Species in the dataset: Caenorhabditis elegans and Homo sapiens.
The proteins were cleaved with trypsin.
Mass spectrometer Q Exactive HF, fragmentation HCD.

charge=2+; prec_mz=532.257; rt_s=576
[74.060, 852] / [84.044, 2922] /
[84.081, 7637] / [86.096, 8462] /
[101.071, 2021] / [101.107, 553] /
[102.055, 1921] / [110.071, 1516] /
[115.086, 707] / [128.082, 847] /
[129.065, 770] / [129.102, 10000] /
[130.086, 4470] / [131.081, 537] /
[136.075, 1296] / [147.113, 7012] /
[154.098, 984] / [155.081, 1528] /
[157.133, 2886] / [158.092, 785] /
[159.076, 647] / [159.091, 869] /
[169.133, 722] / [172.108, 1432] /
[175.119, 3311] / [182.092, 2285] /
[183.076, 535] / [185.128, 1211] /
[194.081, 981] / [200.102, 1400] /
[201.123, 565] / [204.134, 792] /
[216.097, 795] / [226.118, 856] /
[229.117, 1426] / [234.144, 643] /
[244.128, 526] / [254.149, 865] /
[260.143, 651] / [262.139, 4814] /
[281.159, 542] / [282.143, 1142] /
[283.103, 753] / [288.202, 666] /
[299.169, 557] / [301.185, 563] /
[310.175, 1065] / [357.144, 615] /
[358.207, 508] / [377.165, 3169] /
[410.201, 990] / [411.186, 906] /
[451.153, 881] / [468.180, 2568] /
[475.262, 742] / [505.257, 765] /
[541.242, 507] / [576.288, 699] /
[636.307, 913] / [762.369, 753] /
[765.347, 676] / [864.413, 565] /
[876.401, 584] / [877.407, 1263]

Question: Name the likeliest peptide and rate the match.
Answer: QAVEMKN(deam)DK [99%]

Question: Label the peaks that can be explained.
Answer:
- y1-H2O, 129.102
- imm(K-NH3), 84.081
- y1, 147.113
- y2, 262.139
- y1-NH3, 130.086
- y3, 377.165
- imm(E-H2O), 84.044
- b2-H2O, 182.092
- a1, 101.071
- imm(E), 102.055
- a2, 172.108
- b2, 200.102
- b3-NH3, 282.143
- b4-H2O, 410.201
- y5, 636.307
- b4-NH3, 411.186
- y4, 505.257
- y6, 765.347
- y7, 864.413
- b3, 299.169
- imm(K), 101.107
- b3-H2O, 281.159
- b2-NH3, 183.076
- y2-H2O, 244.128
- b5-H2O, 541.242